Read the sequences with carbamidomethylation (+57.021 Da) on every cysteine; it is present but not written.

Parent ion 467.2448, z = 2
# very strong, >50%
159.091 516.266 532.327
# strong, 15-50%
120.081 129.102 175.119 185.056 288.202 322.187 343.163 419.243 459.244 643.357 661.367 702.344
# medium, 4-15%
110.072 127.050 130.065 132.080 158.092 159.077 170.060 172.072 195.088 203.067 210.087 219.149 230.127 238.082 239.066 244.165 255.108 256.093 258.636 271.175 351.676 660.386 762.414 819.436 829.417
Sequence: NGTQ(+0.98)LMIR 98%
Mods: deamidation on Q4; Monoisotopic mass: 932.4750 Da; Matched intensity: 33%; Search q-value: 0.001; Organism: Homo sapiens; Neutral mass: 932.475 Da; Residues whose order the peaks leave open: none
Ion assignments: y1-NH3 158.092 | b2 172.072 | y1 175.119 | b3-H2O 255.108 | b3-NH3 256.093 | y2-NH3 271.175 | y2 288.202 | y3 419.243 | y4 532.327 | y5 661.367 | y6 762.414 | y7 819.436

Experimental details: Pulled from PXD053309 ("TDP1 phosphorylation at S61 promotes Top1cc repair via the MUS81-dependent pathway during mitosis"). Source organism: Homo sapiens. The study asks how CDK1-dependent phosphorylation of TDP1 at S61 controls repair of trapped topoisomerase 1–DNA complexes during mitosis. Mass spectrometry of anti-FLAG immunoprecipitated FLAG-TDP1 from MCF-7 breast cancer cells was used to identify TDP1 phosphorylation sites, comparing camptothecin-treated and untreated cells. Digestion was done with trypsin. Mass spectrometer Q Exactive, fragmentation HCD.